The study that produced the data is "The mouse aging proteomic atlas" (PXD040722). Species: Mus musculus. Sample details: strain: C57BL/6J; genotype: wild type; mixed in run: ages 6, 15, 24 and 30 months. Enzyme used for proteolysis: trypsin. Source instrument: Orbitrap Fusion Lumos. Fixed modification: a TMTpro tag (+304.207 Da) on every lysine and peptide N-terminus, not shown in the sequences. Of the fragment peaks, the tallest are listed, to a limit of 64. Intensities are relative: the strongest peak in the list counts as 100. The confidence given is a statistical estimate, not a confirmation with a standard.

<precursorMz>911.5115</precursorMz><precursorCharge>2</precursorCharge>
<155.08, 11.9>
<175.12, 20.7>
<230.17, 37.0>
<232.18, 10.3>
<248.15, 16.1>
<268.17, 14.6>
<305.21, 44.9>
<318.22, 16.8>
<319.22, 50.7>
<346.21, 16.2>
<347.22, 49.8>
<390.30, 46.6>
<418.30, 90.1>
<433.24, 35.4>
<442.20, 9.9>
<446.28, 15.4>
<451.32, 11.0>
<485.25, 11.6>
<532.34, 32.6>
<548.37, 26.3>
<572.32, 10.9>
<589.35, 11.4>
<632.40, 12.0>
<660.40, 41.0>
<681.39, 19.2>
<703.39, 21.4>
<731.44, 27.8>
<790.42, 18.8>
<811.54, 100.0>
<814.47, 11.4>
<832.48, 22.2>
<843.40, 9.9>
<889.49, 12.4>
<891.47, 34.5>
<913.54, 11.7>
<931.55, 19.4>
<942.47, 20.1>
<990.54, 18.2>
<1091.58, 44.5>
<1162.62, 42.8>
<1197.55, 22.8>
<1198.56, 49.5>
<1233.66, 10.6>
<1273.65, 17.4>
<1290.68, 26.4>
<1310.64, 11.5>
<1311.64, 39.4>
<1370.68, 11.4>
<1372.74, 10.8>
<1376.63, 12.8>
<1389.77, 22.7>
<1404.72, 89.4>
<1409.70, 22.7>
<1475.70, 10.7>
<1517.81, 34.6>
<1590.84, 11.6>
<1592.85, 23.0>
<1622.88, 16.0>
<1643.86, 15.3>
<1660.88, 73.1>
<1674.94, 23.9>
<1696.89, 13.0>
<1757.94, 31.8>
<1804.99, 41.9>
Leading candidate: LNQATVTSNRPGLF (confidence 99%)
Mods: only the fixed ones
Cleavages seen: 10 of 13
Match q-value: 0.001
What each peak is:
  433.24 y4
  589.35 y5
  703.39 y6
  790.42 y7
  891.47 y8
  990.54 y9
  1091.58 y10
  1162.62 y11
  1290.68 y12
  1404.72 y13
  418.30 b1
  532.34 b2
  660.40 b3
  731.44 b4
  832.48 b5
  931.55 b6
  1389.77 b10
  572.32 y5-NH3
  1273.65 y12-NH3
  814.47 b5-H2O
  913.54 b6-H2O
  1372.74 b10-NH3
  390.30 a1
  632.40 a3
  155.08 internal PG
  268.17 internal PGL
  305.21 intact tag